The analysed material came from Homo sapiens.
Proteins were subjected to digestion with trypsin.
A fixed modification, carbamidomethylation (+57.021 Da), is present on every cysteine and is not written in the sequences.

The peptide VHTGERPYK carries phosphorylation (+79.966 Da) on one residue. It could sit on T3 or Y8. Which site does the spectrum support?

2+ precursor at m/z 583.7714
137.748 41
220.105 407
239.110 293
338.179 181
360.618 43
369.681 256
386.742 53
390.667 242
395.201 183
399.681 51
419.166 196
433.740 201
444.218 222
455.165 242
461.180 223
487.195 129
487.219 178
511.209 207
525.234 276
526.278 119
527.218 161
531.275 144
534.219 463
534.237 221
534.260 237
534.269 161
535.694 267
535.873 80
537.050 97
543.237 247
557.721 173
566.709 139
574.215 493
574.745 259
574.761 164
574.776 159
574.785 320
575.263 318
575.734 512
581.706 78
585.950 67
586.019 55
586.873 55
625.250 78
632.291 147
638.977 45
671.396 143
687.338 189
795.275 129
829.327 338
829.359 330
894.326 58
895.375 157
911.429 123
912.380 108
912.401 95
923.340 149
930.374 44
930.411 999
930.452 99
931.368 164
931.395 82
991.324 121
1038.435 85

The site is Y8, and the peptide is written VHTGERPY[+79.9663]K. Ion evidence (b4 at 395.201, y3 at 487.195 and y6 at 829.359) fits Y8, not T3.

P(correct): 90%
Fragment ions: 338.179 -> b3, 395.201 -> b4, 444.218 -> internal TGER, 487.195 -> y3, 525.234 -> y8-18^2, 534.237 -> y8^2, 574.761 -> parent-18^2, 575.263 -> parent-17^2, 829.359 -> y6, 912.401 -> y7-18, 930.411 -> y7